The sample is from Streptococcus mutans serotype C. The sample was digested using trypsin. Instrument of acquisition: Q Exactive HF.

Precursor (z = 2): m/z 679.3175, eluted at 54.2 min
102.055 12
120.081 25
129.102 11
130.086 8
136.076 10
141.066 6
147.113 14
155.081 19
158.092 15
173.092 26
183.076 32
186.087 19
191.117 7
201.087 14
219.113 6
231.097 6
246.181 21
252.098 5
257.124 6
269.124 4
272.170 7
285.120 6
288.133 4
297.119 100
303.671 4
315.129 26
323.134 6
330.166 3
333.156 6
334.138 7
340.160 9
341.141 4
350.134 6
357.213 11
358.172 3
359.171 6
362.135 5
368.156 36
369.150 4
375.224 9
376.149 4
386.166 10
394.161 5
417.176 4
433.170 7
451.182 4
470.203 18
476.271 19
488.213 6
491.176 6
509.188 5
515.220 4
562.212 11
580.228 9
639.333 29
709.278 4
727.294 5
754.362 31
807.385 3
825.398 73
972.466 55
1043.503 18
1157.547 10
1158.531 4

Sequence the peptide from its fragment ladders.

Precursor (2+) at m/z 679.3175: neutral mass 1356.620 Da.

Reading the y ions from the C-terminus, with water plus a proton (19.018) as the start:
y1 147.113: +128.095 = K
y2 246.181: +99.068 = V
y3 375.224: +129.043 = E
y4 476.271: +101.047 = T
y5 639.333: +163.062 = Y
y6 754.362: +115.029 = D
y7 825.398: +71.036 = A
y8 972.466: +147.068 = F
y9 1043.503: +71.037 = A
y10 1157.547: +114.044 = N
Step from the last y ion to MH+: 200.08 = maybe A + E; order not shown

We read the b series from the N-terminus, starting from a proton (1.007):
b2 201.087: +200.080 = maybe A + E; order not shown
b3 315.129: +114.042 = N
b4 386.166: +71.037 = A

Result: [200.080 Da]NAFADYTEVK, incomplete where a mass is shown.

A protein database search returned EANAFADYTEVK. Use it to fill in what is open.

- EA: calculated 200.080, observed 200.080
Total: 1356.620 Da calculated, 1356.620 Da from the precursor.

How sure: 99%
Annotated peaks:
mz,ion
102.055,a1
120.081,immonium F
129.102,y1-H2O
130.086,y1-NH3
136.076,immonium Y
147.113,y1
158.092,internal AN-CO
173.092,a2
183.076,b2-H2O
186.087,internal AN
191.117,internal AF-CO
201.087,b2
219.113,internal AF
231.097,internal TE
246.181,y2
257.124,internal ANA
297.119,b3-H2O
315.129,b3
330.166,internal TEV
333.156,internal NAF
334.138,internal FAD
350.134,internal ADY
357.213,y3-H2O
358.172,a4
368.156,b4-H2O
375.224,y3
376.149,internal YTE-H2O
386.166,b4
394.161,internal YTE
451.182,internal ADYT
476.271,y4
509.188,internal DYTE
515.220,b5-H2O
639.333,y5
754.362,y6
807.385,y7-H2O
825.398,y7
972.466,y8
1043.503,y9
1157.547,y10